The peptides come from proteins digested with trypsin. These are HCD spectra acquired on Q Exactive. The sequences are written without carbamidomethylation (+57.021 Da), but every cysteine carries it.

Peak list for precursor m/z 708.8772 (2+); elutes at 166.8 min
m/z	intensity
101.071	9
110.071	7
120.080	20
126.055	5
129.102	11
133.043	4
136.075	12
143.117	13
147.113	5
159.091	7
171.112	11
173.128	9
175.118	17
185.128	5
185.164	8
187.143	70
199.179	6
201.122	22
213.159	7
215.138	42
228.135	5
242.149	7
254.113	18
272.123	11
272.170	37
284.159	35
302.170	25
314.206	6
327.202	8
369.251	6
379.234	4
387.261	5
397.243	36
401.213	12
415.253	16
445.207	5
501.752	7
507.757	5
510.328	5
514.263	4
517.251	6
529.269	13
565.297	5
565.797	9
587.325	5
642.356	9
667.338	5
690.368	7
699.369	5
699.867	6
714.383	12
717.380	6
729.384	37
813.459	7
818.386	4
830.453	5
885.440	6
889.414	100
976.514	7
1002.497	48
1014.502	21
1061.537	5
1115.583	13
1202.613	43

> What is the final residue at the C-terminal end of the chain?
Arginine, symbol R.

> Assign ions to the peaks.
175.118 -> y1, 272.170 -> y2, 401.213 -> y3, 529.269 -> y4, 642.356 -> y5, 729.384 -> y6, 889.414 -> y7, 445.207 -> y7^2, 1002.497 -> y8, 501.752 -> y8^2, 1115.583 -> y9, 1202.613 -> y10, 215.138 -> b2, 302.170 -> b3, 415.253 -> b4, 284.159 -> b3-18, 397.243 -> b4-18, 510.328 -> b5-18, 187.143 -> a2, 387.261 -> a4, 699.867 -> p-18^2, 173.128 -> internal LS-28, 201.122 -> internal LS, 242.149 -> internal IQ, 314.206 -> internal LSL, 101.071 -> Q immonium, 133.043 -> C(cam) immonium

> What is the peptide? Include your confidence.
TLSLICSIQEPR (secure)

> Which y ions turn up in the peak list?
y1, y2, y3, y4, y5, y6, y7, y8, y9 and y10.

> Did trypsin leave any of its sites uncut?
It has none.

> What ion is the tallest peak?
m/z: 889.414 | Ion: y7 | Description: the last 7 residues (CSIQEPR), charge 1+

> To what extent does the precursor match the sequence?
Compared with the calculated m/z (708.8794), the error amounts to -3.1 ppm.